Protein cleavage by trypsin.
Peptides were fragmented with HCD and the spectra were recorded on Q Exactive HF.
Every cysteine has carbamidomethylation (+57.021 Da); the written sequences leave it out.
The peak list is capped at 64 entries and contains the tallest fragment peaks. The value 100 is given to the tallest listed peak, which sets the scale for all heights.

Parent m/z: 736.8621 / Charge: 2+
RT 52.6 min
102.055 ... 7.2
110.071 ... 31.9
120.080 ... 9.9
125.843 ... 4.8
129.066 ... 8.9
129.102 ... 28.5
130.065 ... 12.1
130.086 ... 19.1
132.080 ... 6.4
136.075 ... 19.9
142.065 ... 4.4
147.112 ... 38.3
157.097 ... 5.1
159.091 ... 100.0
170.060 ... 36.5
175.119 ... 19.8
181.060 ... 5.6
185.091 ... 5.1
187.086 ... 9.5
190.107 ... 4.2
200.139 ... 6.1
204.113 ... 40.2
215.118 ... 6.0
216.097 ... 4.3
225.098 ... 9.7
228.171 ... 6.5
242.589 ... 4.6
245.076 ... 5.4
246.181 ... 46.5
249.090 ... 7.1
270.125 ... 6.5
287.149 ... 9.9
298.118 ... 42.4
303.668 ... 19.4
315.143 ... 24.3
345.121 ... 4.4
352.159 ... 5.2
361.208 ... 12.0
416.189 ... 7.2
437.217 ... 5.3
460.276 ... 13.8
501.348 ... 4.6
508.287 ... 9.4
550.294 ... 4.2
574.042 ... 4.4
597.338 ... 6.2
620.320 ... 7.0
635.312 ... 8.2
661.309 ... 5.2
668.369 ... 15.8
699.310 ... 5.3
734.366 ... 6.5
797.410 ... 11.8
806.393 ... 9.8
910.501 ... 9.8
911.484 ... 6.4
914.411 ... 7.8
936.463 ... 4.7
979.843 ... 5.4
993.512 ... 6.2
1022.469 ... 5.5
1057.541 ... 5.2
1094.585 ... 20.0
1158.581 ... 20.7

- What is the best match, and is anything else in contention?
  WQTM[+15.9949]IEAHVDVK [99%]

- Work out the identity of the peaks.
  147.11 (y1+ +K) | 246.18 (y2+ +V) | 361.21 (y3+ +D) | 460.28 (y4+ +V) | 597.34 (y5+ +H) | 668.37 (y6+ +A) | 797.41 (y7+ +E) | 910.50 (y8+ +I) | 1057.54 (y9+ +M[+15.9949]) | 1158.58 (y10+ +T) | 315.14 (b2+ +WQ) | 416.19 (b3+ +T) | 129.10 (y1-H2O+) | 130.09 (y1-NH3+) | 228.17 (y2-H2O+) | 1094.59 (y10-CH4SO+) | 635.31 (y11-NH3++) | 298.12 (b2-NH3+) | 287.15 (a2+) | 249.09 (internal-TM[+15.9949]) | 352.16 (internal-HVD) | 102.06 (imm(E)) | 110.07 (imm(H)) | 159.09 (imm(W))

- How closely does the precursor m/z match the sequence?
  Expected m/z 736.8638; deviation -2.2 ppm.

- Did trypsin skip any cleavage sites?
  Zero.